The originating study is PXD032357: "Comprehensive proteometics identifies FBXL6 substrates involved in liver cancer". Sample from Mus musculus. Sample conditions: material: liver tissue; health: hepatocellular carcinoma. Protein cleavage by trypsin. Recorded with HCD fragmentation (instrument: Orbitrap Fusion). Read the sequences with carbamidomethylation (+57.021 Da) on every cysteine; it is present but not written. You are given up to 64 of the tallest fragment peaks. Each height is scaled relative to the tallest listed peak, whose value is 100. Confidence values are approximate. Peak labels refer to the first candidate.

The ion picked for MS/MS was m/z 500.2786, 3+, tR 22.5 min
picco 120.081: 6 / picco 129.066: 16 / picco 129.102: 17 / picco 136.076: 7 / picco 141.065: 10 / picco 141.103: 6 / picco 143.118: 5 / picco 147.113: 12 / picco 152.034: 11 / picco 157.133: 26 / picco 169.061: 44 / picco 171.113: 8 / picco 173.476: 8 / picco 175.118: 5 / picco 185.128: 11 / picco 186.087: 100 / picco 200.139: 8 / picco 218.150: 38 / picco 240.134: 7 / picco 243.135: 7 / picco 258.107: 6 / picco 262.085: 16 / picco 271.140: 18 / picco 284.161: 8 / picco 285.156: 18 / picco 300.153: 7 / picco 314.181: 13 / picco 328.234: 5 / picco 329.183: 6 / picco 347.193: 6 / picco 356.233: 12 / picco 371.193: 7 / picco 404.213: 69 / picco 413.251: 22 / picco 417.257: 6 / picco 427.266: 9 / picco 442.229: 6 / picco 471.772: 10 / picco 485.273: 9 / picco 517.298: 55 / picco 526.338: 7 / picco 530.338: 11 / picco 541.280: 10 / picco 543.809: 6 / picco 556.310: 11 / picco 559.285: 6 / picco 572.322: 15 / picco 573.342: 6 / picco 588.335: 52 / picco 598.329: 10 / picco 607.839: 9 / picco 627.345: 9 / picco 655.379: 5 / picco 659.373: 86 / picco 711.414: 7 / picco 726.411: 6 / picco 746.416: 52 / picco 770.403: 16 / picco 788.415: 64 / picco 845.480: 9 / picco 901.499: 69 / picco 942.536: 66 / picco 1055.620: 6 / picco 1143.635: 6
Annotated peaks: y1-H2O at 129.102; internal-VA-CO at 143.118; y1 at 147.113; internal-AL-CO at 157.133; b2-NH3 at 169.061; internal-VA at 171.113; internal-AL at 185.128; b2 at 186.087; y2-H2O at 200.139; y2 at 218.150; internal-LE at 243.135; internal-GEA at 258.107; b3 at 285.156; internal-LGE at 300.153; internal-AK[+114.0429] at 314.181; y3-H2O at 329.183; y3 at 347.193; internal-ALGE at 371.193; y4 at 404.213; internal-VAK[+114.0429] at 413.251; internal-AK[+114.0429]L at 427.266; internal-K[+114.0429]LE at 485.273; y5 at 517.298; internal-VAK[+114.0429]L at 526.338; internal-AK[+114.0429]LE at 556.310; y10++ at 572.322; y6 at 588.335; b5 at 598.329; y11++ at 607.839; y7 at 659.373; b6 at 711.414; y8-H2O at 770.403; y8 at 788.415; y9 at 901.499; y10 at 1143.635
Plausible peptides:
1) GQVAK[+114.0429]LEAALGEAK (0.99)
Mods: a diglycine remnant of ubiquitin on K5
Monoisotopic mass: 1497.8151 Da
Share of listed intensity explained: 71%
Bond coverage: 12 of 13
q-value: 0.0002
Protein: Prelamin-A/C (Lmna, P48678)
Position in protein: 167-180
Order not shown by the fragments: G1-Q2